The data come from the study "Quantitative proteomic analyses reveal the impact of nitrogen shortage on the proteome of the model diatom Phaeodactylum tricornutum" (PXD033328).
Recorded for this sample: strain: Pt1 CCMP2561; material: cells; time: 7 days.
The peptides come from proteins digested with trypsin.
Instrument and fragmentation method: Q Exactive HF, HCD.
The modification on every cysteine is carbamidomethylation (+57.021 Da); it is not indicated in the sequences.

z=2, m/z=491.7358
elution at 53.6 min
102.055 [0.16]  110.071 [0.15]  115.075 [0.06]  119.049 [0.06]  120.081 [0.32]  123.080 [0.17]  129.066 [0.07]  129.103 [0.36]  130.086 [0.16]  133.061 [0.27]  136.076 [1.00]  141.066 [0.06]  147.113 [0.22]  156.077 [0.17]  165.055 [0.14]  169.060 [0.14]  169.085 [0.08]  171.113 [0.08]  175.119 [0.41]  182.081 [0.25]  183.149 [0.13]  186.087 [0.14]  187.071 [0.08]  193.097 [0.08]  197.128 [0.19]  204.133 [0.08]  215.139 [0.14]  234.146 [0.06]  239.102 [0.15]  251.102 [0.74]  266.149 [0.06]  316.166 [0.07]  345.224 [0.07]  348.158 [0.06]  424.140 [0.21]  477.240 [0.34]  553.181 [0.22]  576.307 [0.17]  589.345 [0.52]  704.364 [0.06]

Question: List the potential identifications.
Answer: DYDPFAVR (95%)

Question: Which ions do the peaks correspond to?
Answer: immonium F = 120.081, immonium Y = 136.076, y(1) = 175.119, a(2) = 251.102, int. PFA = 316.166, y(3) = 345.224, y(5) = 589.345, y(6) = 704.364